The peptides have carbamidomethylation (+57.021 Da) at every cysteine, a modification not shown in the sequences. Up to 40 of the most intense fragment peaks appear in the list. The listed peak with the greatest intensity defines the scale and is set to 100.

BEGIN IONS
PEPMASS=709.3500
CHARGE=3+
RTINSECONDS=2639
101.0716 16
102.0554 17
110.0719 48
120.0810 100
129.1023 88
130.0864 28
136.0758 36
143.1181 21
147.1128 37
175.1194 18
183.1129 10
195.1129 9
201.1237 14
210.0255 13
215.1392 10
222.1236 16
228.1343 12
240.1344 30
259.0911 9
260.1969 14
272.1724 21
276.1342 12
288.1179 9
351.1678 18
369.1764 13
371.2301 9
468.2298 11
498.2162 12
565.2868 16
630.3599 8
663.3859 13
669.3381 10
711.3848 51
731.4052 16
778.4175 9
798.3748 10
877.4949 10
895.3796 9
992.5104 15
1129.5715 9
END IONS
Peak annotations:
147.1128	y1
260.1969	y2
663.3859	y5
778.4175	y6
877.4949	y7
992.5104	y8
1129.5715	y9
565.2868	y9 2+
240.1344	b2
369.1764	b3
498.2162	b4
129.1023	y1-H2O
130.0864	y1-NH3
371.2301	y3-NH3
222.1236	b2-H2O
351.1678	b3-H2O
259.0911	EE internal
276.1342	FQ internal
288.1179	SEA internal
101.0716	Imm-Q
102.0554	Imm-E
110.0719	Imm-H
120.0810	Imm-F
Top candidate: [Gln->pyro-Glu]-QKEEVSEALHDVDFQQLK (confidence 99%)
Modified residues: cyclisation to pyroglutamate on the N-terminus
Molecular formula: C93H144N24O33
Intensity explained: 66%
Cleavages seen: 10 of 17
Protein match: Cilia- and flagella-associated protein 263 (CFAP263, Q9H0I3)
Position in protein: 209-226
Species: Homo sapiens
Order taken from the database: Q1-K2, V5-L9, F14-Q16

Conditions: The analysed material came from Homo sapiens. Conditions of this sample: material: ejaculated spermatozoa. For digestion, trypsin was used. Peptide fragmentation: HCD.